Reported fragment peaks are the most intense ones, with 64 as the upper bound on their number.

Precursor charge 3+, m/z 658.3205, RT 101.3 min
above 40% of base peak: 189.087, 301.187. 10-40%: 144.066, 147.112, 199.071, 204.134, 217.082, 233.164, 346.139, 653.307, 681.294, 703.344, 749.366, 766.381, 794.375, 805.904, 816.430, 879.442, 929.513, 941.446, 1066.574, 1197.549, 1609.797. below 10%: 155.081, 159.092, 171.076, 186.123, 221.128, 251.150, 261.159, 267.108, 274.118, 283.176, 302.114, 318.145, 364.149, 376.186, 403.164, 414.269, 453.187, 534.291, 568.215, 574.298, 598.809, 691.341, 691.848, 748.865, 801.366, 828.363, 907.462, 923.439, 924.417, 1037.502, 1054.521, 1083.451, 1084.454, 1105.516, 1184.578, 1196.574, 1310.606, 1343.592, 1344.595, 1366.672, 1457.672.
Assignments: 147.112 -> y1 | 204.134 -> y2 | 301.187 -> y3 | 414.269 -> y4 | 574.298 -> y5 | 703.344 -> y6 | 816.430 -> y7 | 929.513 -> y8 | 1066.574 -> y9 | 691.341 -> y11 2+ | 748.865 -> y12 2+ | 1609.797 -> y13 | 217.082 -> b2 | 364.149 -> b3 | 186.123 -> y2-H2O | 283.176 -> y3-H2O | 199.071 -> b2-H2O | 346.139 -> b3-H2O | 189.087 -> a2 | 155.081 -> internal-PG | 233.164 -> internal-FL-CO | 251.150 -> internal-HL | 261.159 -> internal-FL | 267.108 -> internal-EH | 274.118 -> internal-DW-CO | 302.114 -> internal-DW | 376.186 -> internal-FLD | 403.164 -> internal-IEC(cam) | 453.187 -> internal-WEH | 568.215 -> internal-DWEH | 159.092 -> imm W
Match: DTFLDWEHLIEC(cam)LPGK (very strong, 99%)
Calculated monoisotopic mass: 1971.9400 Da | Precursor error: -0.2 ppm | Cleavages seen: 13 of 15 | Protein: Pre-mRNA-splicing factor (SMACR_02141, A0A8S8ZTB4) | Position in protein: 712-727 | Protein's organism: Sordaria macrospora | Order not fixed by the main ion series: D1-T2, W6-E7

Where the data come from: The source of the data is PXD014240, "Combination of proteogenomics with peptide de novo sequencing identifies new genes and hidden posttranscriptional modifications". The biological source of the sample is Sordaria macrospora. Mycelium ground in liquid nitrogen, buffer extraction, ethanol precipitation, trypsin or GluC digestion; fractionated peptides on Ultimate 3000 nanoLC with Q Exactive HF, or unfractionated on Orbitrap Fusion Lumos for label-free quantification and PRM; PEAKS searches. Sample conditions: strain: R19027 (wild type); genotype: wild type; genome: PRJNA391581; material: mycelium; time: 7 days; medium: BMM liquid medium; method: trypsin digestion, pH 8. Proteins were cut into peptides with trypsin.